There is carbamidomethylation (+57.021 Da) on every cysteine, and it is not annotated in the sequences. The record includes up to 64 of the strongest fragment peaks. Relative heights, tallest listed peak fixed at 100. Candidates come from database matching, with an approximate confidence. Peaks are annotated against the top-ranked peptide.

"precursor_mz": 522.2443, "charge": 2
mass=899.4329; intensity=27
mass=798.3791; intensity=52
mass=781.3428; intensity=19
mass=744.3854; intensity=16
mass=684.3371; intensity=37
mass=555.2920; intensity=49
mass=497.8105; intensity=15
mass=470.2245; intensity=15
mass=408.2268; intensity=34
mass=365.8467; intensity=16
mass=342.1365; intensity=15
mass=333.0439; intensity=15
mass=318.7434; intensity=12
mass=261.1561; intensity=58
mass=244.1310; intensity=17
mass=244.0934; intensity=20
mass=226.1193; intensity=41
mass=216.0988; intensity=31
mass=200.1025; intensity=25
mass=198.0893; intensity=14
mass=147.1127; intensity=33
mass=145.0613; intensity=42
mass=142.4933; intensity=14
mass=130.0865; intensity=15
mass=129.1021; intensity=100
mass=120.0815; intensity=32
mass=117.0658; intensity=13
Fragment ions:
a2: 117.0658
imm(F): 120.0815
y1-H2O: 129.1021
y1-NH3: 130.0865
b2: 145.0613
y1: 147.1127
internal TN-H2O: 198.0893
internal TN: 216.0988
internal NE: 244.0934
y2-NH3: 244.1310
y2: 261.1561
b4-H2O: 342.1365
y3: 408.2268
y4: 555.2920
y5: 684.3371
y6-NH3: 781.3428
y6: 798.3791
y7: 899.4329
Top candidate: SGTNEFFNK
Est. probability: 0.99
Elemental formula: C46H66N12O16
Theoretical neutral mass: 1042.4720 Da
Mass error: +2.0 ppm
Share of listed intensity explained: 78%
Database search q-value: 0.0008
Observed mass: 1042.474 Da

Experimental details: Species listed for the study: Ramazzottius varieornatus and Hypsibius exemplaris. The sample: material: storage cells; treatment: starved 48 h. Digestion enzyme: trypsin. Instrument and fragmentation method: Orbitrap Exploris 480, HCD.